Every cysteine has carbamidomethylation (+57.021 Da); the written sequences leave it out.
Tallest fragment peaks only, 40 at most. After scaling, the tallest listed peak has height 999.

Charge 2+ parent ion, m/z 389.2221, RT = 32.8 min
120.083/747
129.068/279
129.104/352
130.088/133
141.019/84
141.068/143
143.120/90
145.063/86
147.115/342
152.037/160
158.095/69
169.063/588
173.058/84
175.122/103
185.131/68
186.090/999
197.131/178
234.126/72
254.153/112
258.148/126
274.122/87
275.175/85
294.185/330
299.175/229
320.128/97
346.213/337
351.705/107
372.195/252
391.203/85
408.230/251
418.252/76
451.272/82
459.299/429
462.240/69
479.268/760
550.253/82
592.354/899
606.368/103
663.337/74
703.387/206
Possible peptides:
1. GQIANFK (0.99)
Modifications: none; Elemental formula: C35H56N10O10; Error: +14.8 ppm; Intensity explained: 65%; Cleavages seen: 5 of 6; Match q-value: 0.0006; Precursor neutral mass: 776.430 Da; Residues the ladder does not order: G1-Q2
Peak assignments:
120.08	Imm-F
129.10	y1-18
130.09	y1-17
147.12	y1
158.10	a2
169.06	b2-17
185.13	internal IA
186.09	b2
294.19	y2
299.18	b3
391.20	y3-17
408.23	y3
462.24	y4-17
479.27	y4
592.35	y5
703.39	y6-17

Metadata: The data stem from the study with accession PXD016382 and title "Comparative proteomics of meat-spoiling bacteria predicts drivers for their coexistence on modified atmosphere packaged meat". Experimental condition: material: bacterial cells; medium: meat simulation medium; time: exponential growth phase. Proteolysis: trypsin. Fragment spectra were generated by HCD and measured on Q Exactive HF-X.